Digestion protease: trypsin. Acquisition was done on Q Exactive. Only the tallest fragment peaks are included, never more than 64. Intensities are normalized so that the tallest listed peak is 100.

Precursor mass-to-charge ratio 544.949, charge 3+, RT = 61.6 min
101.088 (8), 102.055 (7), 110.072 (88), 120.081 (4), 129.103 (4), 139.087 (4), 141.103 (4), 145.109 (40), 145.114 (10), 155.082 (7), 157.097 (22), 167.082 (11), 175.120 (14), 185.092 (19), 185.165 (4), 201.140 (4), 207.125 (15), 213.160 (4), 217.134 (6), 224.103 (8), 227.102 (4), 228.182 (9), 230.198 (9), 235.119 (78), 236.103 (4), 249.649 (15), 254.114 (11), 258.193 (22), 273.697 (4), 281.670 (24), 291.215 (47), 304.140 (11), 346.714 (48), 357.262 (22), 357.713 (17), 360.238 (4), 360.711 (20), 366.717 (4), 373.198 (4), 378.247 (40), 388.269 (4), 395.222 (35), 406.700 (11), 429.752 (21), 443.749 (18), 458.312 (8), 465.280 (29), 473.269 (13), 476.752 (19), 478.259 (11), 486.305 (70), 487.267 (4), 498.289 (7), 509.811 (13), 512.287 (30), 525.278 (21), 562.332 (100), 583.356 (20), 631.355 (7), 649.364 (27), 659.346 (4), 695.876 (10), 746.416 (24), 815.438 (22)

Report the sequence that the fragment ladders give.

Precursor m/z = 544.949, charge = 3+, neutral mass = 1631.825 Da.

Starting from water plus a proton (19.018), the y series reads from the C-terminus:
y1 291.215: +272.197 = K(+144.10)
y2 378.247: +87.032 = S
y3 465.280: +87.033 = S
y4 562.332: +97.052 = P
y5 649.364: +87.032 = S
y6 746.416: +97.052 = P
Step from the final y ion to the whole peptide (MH+): 886.42 = a gap that this step does not resolve

From a start of one proton (1.007), the b ions read from the N-terminal end:
b1 258.193: +257.186 = L/I with the terminal +144.10
b2 357.262: +99.069 = V
b3 486.305: +129.043 = E
b4 583.356: +97.051 = P

From b 583.356, y 746.416 and the neutral mass: 304.07 = a gap that this step does not resolve

Result: (+144.10)-LVEP[gap 304.07]PSPSSK(+144.10), incomplete where a mass is shown. L is written for L/I.

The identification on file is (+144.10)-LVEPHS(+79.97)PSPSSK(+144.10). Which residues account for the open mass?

304.07: HS(+79.97), 304.057 by calculation
Whole peptide: calculated 1631.816 Da, measured 1631.825.

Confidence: 99%
Assignments:
* 291.215 = y1
* 378.247 = y2
* 465.280 = y3
* 562.332 = y4
* 281.670 = y4²⁺
* 649.364 = y5
* 746.416 = y6
* 258.193 = b1
* 357.262 = b2
* 486.305 = b3
* 583.356 = b4
* 360.711 = b5²⁺
* 360.238 = y2-H2O
* 631.355 = y5-H2O
* 815.438 = y7-H3PO4
* 476.752 = y8-H3PO4²⁺
* 525.278 = y9-H3PO4²⁺
* 395.222 = b6-H3PO4²⁺
* 443.749 = b7-H3PO4²⁺
* 487.267 = b8-H3PO4²⁺
* 230.198 = a1
* 458.312 = a3
* 512.287 = prec-H3PO4³⁺
* 157.097 = int PS-CO
* 167.082 = int PS-H2O
* 185.092 = int PS
* 207.125 = int PH-CO
* 227.102 = int EP
* 235.119 = int PH
* 102.055 = immonium E
* 110.072 = immonium H
* 145.109 = whole tag